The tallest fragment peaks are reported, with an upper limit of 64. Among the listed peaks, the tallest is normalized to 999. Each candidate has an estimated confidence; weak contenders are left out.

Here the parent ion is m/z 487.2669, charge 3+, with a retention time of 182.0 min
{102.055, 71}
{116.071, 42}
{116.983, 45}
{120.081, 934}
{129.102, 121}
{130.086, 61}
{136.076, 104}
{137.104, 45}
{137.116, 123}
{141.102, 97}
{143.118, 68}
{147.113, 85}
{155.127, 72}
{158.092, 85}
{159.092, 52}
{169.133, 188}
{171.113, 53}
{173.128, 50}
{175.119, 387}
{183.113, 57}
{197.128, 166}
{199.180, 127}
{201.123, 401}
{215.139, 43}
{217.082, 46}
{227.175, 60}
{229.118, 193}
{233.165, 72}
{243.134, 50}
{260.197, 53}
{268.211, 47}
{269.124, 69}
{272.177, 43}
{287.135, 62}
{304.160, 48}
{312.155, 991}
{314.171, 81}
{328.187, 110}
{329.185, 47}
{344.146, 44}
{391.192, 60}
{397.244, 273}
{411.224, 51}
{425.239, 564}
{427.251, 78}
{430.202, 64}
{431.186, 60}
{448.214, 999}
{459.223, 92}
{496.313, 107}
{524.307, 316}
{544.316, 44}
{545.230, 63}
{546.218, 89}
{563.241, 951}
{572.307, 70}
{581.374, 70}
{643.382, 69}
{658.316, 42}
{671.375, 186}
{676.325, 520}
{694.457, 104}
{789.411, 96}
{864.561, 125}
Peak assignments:
- y4, 448.214
- b3, 312.155
- y5, 563.241
- imm(F), 120.081
- b4, 425.239
- y6, 676.325
- int. DI-28, 201.123
- y1, 175.119
- b5, 524.307
- a4, 397.244
- int. DI, 229.118
- a2, 169.133
- b6, 671.375
- b2, 197.128
- int. LL-28, 199.180
- int. VDI, 328.187
- a5, 496.313
- y7, 789.411
- y5-17, 546.218
- y1-17, 158.092
- int. VDIV, 427.251
- imm(E), 102.055
- a6, 643.382
- y4-18, 430.202
- y5-18, 545.230
- y2-17, 287.135
- y4-17, 431.186
- y3, 391.192
- int. LL, 227.175
- y2, 304.160
- int. SE, 217.082
- y6-18, 658.316
Top hit: PVDIVFLLDGSER (confidence 0.99)
Modifications: none | Calculated mass: 1458.7718 Da | Intensity explained: 79% | Source protein: Collagen alpha-2(VI) chain (COL6A2, P12110) | Protein positions: 831-843 | Species: Homo sapiens | Measured neutral mass: 1458.779 Da | Residues the ladder does not order: P1-V2

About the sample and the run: Source species: Homo sapiens. Conditions of this sample: material: breast tumour tissue (FFPE) spiked with super-SILAC mix. enzyme=trypsin. The data were collected using HCD fragmentation.